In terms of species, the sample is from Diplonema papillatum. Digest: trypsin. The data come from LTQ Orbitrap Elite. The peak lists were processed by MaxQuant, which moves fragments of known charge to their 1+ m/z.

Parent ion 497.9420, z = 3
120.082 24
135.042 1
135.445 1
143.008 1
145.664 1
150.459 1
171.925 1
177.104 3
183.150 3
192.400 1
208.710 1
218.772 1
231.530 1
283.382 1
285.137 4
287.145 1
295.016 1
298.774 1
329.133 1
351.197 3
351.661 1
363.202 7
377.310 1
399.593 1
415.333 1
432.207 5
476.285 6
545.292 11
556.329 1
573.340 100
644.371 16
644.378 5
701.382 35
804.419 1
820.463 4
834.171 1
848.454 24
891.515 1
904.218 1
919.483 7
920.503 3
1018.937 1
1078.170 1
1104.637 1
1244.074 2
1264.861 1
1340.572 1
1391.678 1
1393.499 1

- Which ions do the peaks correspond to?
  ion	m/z
Imm-F	120.082
b2	285.137
b6 2+	351.197
y3	363.202
b3	432.207
y4	476.285
b4	545.292
y5	573.340
y6	644.378
b6	701.382
a7	820.463
b7	848.454
b8	919.483

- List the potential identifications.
  HFFLVGFAPLTSR [0.99]